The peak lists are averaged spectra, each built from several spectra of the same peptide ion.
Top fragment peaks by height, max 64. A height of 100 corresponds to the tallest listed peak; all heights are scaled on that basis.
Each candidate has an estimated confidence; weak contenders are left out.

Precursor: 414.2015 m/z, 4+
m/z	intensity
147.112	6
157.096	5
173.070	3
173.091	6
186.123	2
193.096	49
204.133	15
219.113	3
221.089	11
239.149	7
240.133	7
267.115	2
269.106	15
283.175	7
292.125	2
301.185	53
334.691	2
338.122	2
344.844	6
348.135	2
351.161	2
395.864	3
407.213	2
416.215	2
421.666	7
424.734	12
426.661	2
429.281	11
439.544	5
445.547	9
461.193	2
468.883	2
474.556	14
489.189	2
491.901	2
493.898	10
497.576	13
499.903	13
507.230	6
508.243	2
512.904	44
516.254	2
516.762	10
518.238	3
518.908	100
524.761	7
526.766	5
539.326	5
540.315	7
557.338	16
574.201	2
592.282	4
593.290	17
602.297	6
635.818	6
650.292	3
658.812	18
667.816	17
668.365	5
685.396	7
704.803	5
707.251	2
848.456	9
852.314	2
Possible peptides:
* VGYMH(ox)W(ox)YQQKPGK (0.50)
* VGYM(ox)HW(ox)YQQKPGK (0.30)
* VGYM(ox)H(ox)WYQQKPGK (0.15)
The doubt is over which residue is modified.
Fragment ions for the first candidate:
- y1, 147.112
- b2, 157.096
- y2-H2O, 186.123
- internal GY-CO, 193.096
- y2, 204.133
- internal GY, 221.089
- y3-H2O, 283.175
- internal YQ, 292.125
- y3, 301.185
- y6-NH3^2, 334.691
- y7-NH3^2, 416.215
- y7^2, 424.734
- y4, 429.281
- y10^3, 445.547
- y11^3, 499.903
- y12^3, 518.908
- y5-NH3, 540.315
- y5, 557.338
- y9^2, 602.297
- y10^2, 667.816
- y6-NH3, 668.365
- y6, 685.396
- y7, 848.456

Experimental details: Which fragmentation method? HCD.